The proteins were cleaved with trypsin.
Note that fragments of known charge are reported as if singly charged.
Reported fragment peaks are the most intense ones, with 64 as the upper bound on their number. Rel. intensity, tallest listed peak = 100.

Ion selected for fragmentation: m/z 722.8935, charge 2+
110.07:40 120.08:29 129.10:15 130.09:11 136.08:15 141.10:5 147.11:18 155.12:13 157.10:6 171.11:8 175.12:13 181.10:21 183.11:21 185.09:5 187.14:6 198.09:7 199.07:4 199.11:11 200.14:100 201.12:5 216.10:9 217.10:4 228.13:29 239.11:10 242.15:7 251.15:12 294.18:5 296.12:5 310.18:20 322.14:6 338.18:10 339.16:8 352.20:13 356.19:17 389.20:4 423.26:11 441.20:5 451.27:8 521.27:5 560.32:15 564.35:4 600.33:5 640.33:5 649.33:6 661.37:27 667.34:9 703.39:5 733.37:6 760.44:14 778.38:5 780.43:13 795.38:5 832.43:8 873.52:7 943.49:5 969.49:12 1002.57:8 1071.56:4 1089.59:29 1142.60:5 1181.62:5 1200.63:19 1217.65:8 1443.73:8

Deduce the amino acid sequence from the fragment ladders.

The precursor ion at m/z 722.8935 carries charge 2+, so its neutral mass is 1443.772 Da.

y ladder as read from the C-terminus, with water plus a proton (19.018) as the base:
y1 147.11: +128.09 = K
y2 310.18: +163.07 = Y
y3 423.26: +113.08 = L/I
y4 560.32: +137.06 = H
y5 661.37: +101.05 = T
y6 760.44: +99.07 = V
y7 873.52: +113.08 = L/I
y8 1002.57: +129.05 = E
y9 1089.59: +87.02 = S
y10 1217.65: +128.06 = Q
Step from the final y ion to the whole peptide (MH+): 227.13 = maybe A + R, or L/I + N, or Q + V; order not shown

b ions read from the N-terminal end; the starting point is a proton (1.007):
b2 228.13: +227.12 = maybe A + R, or L/I + N, or Q + V; order not shown
b3 356.19: +128.06 = Q

So far the sequence reads [227.12 Da]QSELVTHLYK, with masses in place of the unread parts. L = Leu or Ile.

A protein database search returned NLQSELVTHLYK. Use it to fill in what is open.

227.12: NL, 227.127 by calculation
The whole peptide comes to 1443.772 Da, against 1443.772 measured.

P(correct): 99%
Marked peaks: immonium H at 110.07 | y1-H2O+ at 129.10 | y1-NH3+ at 130.09 | immonium Y at 136.08 | y1+ at 147.11 | VT-H2O internal at 183.11 | QS-H2O internal at 198.09 | a2+ at 200.14 | VT internal at 201.12 | QS internal at 216.10 | b2+ at 228.13 | TH internal at 239.11 | LQ internal at 242.15 | HL internal at 251.15 | y2+ at 310.18 | b3-H2O+ at 338.18 | b3-NH3+ at 339.16 | THL internal at 352.20 | b3+ at 356.19 | y3+ at 423.26 | LVTH internal at 451.27 | y4+ at 560.32 | y10-H2O++ at 600.33 | y5+ at 661.37 | b6-H2O+ at 667.34 | y6+ at 760.44 | y7+ at 873.52 | y8+ at 1002.57 | y9+ at 1089.59 | y10-NH3+ at 1200.63 | y10+ at 1217.65